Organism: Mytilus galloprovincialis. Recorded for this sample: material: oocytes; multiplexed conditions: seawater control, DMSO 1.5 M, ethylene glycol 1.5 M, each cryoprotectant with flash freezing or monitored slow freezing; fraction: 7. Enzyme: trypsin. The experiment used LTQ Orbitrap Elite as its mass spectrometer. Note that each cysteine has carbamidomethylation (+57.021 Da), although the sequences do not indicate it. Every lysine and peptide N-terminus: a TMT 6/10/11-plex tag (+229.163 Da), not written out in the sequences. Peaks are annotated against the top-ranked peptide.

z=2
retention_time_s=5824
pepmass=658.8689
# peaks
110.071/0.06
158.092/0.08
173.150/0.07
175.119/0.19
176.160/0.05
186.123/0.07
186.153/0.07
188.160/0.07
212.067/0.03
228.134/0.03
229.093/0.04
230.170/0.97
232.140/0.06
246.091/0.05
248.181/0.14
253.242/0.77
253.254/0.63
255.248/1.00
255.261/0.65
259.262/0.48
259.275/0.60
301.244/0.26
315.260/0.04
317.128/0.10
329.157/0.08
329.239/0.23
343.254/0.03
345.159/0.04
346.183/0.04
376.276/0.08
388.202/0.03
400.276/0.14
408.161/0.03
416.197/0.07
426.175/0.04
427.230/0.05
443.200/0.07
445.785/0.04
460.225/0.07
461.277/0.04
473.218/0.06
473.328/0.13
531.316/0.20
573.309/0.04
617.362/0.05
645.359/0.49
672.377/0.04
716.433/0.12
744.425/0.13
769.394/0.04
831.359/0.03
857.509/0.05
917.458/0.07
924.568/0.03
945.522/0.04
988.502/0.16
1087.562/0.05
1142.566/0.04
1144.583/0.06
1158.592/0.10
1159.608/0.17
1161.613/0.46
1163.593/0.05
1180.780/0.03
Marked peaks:
175.119 y1
232.140 y2
346.183 y3
460.225 y4
573.309 y5
672.377 y6
917.458 y8
988.502 y9
329.239 b1
400.276 b2
531.316 b3
645.359 b4
744.425 b5
857.509 b6
158.092 y1-NH3
329.157 y3-NH3
443.200 y4-NH3
769.394 y7-NH3
301.244 a1
617.362 a4
716.433 a5
317.128 internal AMN
345.159 internal MNV
416.197 internal AMNV
230.170 tag ion
Top hit: VAMNVLNNGR
Est. probability: 0.99
Modifications: only the fixed ones | Chemical formula: C52[13C]4H98N17[15N]O16S | Calculated monoisotopic mass: 1315.7233 Da | Explained intensity: 37% | Backbone bonds with an ion: 9 of 9 | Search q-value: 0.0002 | Source protein: Very long-chain specific acyl-CoA dehydrogenase, mitochondrial (MGAL_10B037094, A0A8B6BWA9) | Location: 168-177 | Observed mass: 1315.723 Da | Order not fixed by the main ion series: none